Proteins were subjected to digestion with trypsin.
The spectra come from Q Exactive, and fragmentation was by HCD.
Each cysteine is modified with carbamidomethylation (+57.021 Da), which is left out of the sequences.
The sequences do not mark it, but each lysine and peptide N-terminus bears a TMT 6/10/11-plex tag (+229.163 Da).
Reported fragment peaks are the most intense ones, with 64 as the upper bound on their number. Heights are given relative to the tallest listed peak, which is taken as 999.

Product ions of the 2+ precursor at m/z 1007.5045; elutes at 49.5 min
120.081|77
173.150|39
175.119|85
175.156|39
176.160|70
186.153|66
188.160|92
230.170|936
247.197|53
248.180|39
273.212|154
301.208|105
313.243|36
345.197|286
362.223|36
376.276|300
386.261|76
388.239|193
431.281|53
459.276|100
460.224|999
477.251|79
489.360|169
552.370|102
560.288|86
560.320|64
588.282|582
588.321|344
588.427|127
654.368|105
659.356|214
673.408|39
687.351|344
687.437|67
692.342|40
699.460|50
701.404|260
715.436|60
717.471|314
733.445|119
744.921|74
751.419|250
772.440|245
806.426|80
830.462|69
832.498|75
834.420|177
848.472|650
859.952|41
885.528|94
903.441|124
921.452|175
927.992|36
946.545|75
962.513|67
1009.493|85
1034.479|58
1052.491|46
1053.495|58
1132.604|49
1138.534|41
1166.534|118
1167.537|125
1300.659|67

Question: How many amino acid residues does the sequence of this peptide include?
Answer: Residue count: 13.

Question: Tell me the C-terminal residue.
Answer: Aspartate, symbol D.

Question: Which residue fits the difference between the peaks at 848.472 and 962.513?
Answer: It works out to 114.041, which fits asparagine (N) (residue mass 114.043).

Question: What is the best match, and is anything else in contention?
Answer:
1. DDQVFSMNPPKYD (near certain)

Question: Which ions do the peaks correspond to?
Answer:
m/z 120.081: imm F
m/z 230.170: intact tag
m/z 345.197: b1
m/z 460.224: b2
m/z 552.370: int(PPK)
m/z 560.288: a3
m/z 588.282: b3
m/z 654.368: y3
m/z 659.356: a4
m/z 687.351: b4
m/z 715.436: int(PPKY)
m/z 751.419: y4
m/z 806.426: a5
m/z 830.462: y5-H2O
m/z 834.420: b5
m/z 848.472: y5
m/z 903.441: b6-H2O
m/z 921.452: b6
m/z 962.513: y6
m/z 1034.479: b7-H2O
m/z 1052.491: b7
m/z 1053.495: b7 isotope
m/z 1138.534: a8
m/z 1166.534: b8
m/z 1167.537: b8 isotope

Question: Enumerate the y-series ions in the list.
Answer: y3, y4, y5 and y6.

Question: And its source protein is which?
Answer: Myosin-4 (Myh4, Q5SX39), residues 74 to 86.